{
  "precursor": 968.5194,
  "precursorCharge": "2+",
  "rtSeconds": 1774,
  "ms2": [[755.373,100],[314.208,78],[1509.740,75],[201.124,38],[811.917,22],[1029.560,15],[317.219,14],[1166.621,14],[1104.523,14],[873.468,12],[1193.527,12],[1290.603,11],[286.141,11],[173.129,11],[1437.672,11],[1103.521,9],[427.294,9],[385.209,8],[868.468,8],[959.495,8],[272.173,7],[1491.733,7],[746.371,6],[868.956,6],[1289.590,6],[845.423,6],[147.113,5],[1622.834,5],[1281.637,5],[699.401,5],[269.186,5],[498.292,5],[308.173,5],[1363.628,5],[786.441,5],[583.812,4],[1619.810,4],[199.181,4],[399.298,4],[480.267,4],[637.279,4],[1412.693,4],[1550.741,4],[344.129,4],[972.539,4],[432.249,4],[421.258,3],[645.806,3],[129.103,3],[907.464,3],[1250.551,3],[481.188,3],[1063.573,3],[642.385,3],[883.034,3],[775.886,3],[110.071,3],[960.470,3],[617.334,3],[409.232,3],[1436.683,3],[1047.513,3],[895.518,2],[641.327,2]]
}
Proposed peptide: TVIIPMDHGVSSGPLDGIK 50% or TVIIPMDHGVSSGPLDGLK 50%
The sequence fits with Ile and with Leu.
Neutral mass: 1935.024 Da
Identified fragments for the leading candidate: y15++ (755.373), b3+ (314.208), y15+ (1509.740), b2+ (201.124), y16++ (811.917), y11+ (1029.560), y3+ (317.219), y12+ (1166.621), y9+ (873.468), internal-LDG (286.141), a2+ (173.129), b4+ (427.294), y17++ (868.468), y15-H2O+ (1491.733), y15-H2O++ (746.371), y1+ (147.113), y16+ (1622.834), y13+ (1281.637), y7+ (699.401), y8+ (786.441), y12++ (583.812), b16+ (1619.810), a4+ (399.298), internal-PMDHGV (637.279), y14+ (1412.693), internal-PMD (344.129), y10+ (972.539), y4+ (432.249), y1-H2O+ (129.103), b8+ (907.464), internal-PMDH (481.188), b10+ (1063.573), y6+ (642.385), imm(H) (110.071), y13++ (641.327)

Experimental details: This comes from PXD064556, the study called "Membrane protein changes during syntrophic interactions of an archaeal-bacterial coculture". The study covers Nitratidesulfovibrio vulgaris str. Hildenborough and Methanococcus maripaludis S2. Sample conditions: treatment: monoculture; material: whole cells; medium: CCMA medium, anaerobic, 37 °C; time: stationary phase. Digestion of the proteins employed trypsin. Instrument: Orbitrap Exploris 480; fragmentation: HCD.